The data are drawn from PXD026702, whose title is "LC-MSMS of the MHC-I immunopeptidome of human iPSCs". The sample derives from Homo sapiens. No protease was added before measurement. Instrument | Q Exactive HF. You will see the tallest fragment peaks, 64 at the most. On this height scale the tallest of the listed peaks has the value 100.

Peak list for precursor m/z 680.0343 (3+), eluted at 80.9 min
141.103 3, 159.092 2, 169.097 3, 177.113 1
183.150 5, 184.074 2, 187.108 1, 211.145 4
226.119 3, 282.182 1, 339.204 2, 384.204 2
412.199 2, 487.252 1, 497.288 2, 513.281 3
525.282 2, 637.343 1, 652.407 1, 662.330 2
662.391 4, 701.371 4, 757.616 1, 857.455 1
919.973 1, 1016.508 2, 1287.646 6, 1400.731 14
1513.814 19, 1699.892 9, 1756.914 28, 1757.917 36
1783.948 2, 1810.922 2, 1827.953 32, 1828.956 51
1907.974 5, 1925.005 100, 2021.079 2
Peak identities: int. PA-CO = 141.103, imm(W) = 159.092, int. PA = 169.097, a2 = 183.150, b2 = 211.145, int. PAG = 226.119, b3 = 282.182, b4 = 339.204, int. PAGW = 412.199, a5 = 497.288, b5 = 525.282, y10 = 1287.646, y11 = 1400.731, y12 = 1513.814, y13 = 1699.892, y14 = 1756.914, y14+i = 1757.917, y15-NH3 = 1810.922, y15 = 1827.953, y15+i = 1828.956, y16-NH3 = 1907.974, y16 = 1925.005
Shortlist:
1) LPAGWILSHLETYRRPE: 90%
Calculated mass: 2037.0796 Da | Matched intensity: 91% | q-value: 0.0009 | Protein: Cytochrome c oxidase subunit 8A, mitochondrial (COX8A, P10176) | Protein positions: 53-69 | Taxon: Homo sapiens | Measured neutral mass: 2037.081 Da | Stretches of unproven order: S8-E17